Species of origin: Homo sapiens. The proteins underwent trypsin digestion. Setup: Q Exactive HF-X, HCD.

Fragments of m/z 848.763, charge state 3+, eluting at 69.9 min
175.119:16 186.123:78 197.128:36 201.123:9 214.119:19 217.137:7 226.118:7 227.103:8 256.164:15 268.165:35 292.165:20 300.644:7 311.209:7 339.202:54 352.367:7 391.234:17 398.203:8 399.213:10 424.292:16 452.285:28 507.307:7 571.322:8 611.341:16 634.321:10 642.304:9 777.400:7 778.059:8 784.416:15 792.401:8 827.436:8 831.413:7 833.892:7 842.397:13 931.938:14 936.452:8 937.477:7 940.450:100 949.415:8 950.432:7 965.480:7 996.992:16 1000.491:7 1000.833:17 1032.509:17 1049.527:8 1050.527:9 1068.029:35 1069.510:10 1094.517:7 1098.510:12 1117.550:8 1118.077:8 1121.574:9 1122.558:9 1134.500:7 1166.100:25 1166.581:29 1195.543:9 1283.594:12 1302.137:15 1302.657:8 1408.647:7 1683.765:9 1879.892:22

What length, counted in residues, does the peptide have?
Peptide length = 23 residues.

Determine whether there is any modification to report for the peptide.
No, none.

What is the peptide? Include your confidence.
NVPVAALPVTQQMTEMSISREDK (near certain)

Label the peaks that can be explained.
a2 (186.123), b2 (214.119), internal AAL (256.164), internal PVA (268.165), internal PVAA (339.202), internal PVAAL (452.285), y5 (634.321), y14^2 (842.397), y16-NH3^2 (931.938), y16^2 (940.450), y8 (965.480), y17^2 (996.992), y18^2 (1032.509), y19^2 (1068.029), y9 (1094.517), y20^2 (1117.550), y21^2 (1166.100), y14 (1683.765), y16 (1879.892)

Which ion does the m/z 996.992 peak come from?
The peak at m/z 996.992 comes from y17^2, that is, the last 17 residues (LPVTQQMTEMSISREDK), charge 2+.

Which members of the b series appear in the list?
b2.